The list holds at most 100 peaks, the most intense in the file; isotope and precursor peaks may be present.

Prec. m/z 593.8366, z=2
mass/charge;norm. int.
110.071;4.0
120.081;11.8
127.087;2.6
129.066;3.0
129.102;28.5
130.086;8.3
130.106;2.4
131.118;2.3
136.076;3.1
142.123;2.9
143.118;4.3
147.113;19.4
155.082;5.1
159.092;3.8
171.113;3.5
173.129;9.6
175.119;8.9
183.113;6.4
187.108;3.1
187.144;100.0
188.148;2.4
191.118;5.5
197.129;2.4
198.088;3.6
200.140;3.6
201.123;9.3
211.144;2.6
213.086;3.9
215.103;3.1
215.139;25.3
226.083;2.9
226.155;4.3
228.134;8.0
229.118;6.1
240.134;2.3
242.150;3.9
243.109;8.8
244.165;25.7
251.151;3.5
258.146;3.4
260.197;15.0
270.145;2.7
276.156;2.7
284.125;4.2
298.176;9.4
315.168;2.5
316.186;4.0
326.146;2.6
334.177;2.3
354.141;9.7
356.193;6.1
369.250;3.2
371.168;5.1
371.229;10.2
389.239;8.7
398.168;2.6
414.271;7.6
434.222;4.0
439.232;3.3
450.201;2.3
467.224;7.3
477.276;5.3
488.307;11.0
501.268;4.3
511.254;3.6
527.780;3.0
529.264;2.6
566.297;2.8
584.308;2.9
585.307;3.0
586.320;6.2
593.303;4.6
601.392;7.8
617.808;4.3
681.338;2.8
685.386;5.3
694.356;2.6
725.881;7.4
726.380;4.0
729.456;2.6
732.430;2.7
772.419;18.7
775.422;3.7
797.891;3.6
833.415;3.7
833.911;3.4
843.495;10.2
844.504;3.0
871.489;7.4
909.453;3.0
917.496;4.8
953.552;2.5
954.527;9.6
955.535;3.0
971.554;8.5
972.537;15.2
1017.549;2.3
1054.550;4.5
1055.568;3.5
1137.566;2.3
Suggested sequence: TLQ[+0.9840]NQLVELK [95%]
Modifications: deamidation on Q3
Formula: C52H91N13O18
Calculated monoisotopic mass: 1185.6605 Da
Source protein: Microtubule-actin cross-linking factor 1, isoforms 1/2/3/4/5 (MACF1, Q9UPN3)
Protein positions: 4877-4886
Organism: Homo sapiens
Precursor neutral mass: 1185.659 Da
Residues the ladder does not order: T1-L2
Peak assignments: a2 at 187.144; y1-H2O at 129.102; b2 at 215.139; y1 at 147.113; y8 at 972.537; y2 at 260.197; y4 at 488.307; y7 at 843.495; y3-H2O at 371.229; y8-H2O at 954.527; y3 at 389.239; y1-NH3 at 130.086; y5 at 601.392; internal NQL at 356.193; a3 at 316.186; y7 13C at 844.504; y8-H2O 13C at 955.535; y6 at 729.456; a2 13C at 188.148; b2-H2O at 197.129; y1-H2O 13C at 130.106
Further peaks fit a co-eluting peptide: TLTVSVGDGLPK (2+, m/z 593.84): y2 at 244.165; y4 at 414.271; y6 at 586.320; y7 at 685.386; y8 at 772.419; y9 at 871.489

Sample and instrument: The sample was sourced from Homo sapiens. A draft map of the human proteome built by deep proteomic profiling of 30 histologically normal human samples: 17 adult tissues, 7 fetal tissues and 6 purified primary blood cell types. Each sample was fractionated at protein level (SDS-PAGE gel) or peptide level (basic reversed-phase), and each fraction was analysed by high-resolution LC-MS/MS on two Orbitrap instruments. Sample details: clinical group: histologically normal; time: adult; material: CD8+ T cells; extract: SDS-PAGE gel protein fractionation; method: gel fractionation, LTQ Orbitrap Elite; fraction: 06. Digest: trypsin. The fragmentation method was HCD.